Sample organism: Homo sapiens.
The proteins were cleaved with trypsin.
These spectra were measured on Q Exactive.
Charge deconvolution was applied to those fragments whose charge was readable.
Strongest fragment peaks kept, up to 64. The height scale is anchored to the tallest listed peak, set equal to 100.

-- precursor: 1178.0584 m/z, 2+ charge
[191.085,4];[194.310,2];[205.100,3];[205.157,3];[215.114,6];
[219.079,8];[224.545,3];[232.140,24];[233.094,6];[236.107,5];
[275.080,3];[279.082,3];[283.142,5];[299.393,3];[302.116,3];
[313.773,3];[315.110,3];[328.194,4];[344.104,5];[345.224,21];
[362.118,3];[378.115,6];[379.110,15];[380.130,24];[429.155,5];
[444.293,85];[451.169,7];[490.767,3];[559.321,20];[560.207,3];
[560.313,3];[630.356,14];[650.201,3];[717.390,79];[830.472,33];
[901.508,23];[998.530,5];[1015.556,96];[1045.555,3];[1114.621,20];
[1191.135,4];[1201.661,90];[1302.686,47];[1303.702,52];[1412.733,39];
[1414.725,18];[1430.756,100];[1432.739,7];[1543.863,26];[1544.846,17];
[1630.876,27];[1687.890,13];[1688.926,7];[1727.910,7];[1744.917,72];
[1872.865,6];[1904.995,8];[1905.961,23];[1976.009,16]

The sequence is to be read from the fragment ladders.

Neutral precursor mass: 2354.102 Da, from m/z 1178.0584 at charge 2+.

y ladder (C-terminus first), start = water + proton (19.018):
y2 232.140: +213.122 = a mass that would fit G + R, or N + V
y3 345.224: +113.084 = L/I
y4 444.293: +99.069 = V
y5 559.321: +115.028 = D
y6 630.356: +71.035 = A
y7 717.390: +87.034 = S
y8 830.472: +113.082 = L/I
y9 901.508: +71.036 = A
y10 1015.556: +114.048 = N
y11 1114.621: +99.065 = V
y12 1201.661: +87.040 = S
y14 1430.756: +229.095 = a mass that would fit Q + T
y16 1630.876: +200.120 = a mass that would fit L/I + S, or T + V
y17 1687.890: +57.014 = G
y18 1744.917: +57.027 = G
From the final y ion to the full peptide (MH+): 610.19 = a gap, left open

b-ion ladder, read starting at the N-terminus, from a single proton (1.007):
b2 233.094: +232.087 = a mass that would fit M + T
b3 380.130: +147.036 = M(+15.99)
b4 451.169: +71.039 = A

From b 451.169, y 1744.917 and the neutral mass: 160.03 = C(+57.02)

These steps get as far as <232.087>M(+15.99)AC(+57.02)GG<200.120><229.095>SVNALSADVL<213.122>, leaving the gaps open. Read L as L or I.

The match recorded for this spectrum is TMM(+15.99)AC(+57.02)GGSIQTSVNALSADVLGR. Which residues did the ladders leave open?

TM accounts for the 232.087 gap (calc. 232.088).
SI accounts for the 200.120 gap (calc. 200.116).
QT accounts for the 229.095 gap (calc. 229.106).
GR accounts for the 213.122 gap (calc. 213.123).
The whole peptide comes to 2354.103 Da, against 2354.102 measured.

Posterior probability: 0.98
Ion assignments: int(M(+15.99)A-CO) 191.085; a2 205.100; y2-NH3 215.114; int(M(+15.99)A) 219.079; y2 232.140; b2 233.094; int(C(+57.02)GG) 275.080; int(MM(+15.99)) 279.082; y3-NH3 328.194; y3 345.224; b3-H2O 362.118; int(M(+15.99)AC(+57.02)) 379.110; b3 380.130; y4 444.293; b4 451.169; y5 559.321; y6 630.356; b6-H2O 650.201; y7 717.390; y8 830.472; y9 901.508; y10-NH3 998.530; y10 1015.556; y11 1114.621; y12 1201.661; y13 1302.686; y14-H2O 1412.733; y14 1430.756; y15 1543.863; y16 1630.876; y17 1687.890; y18-NH3 1727.910; y18 1744.917; y20 1976.009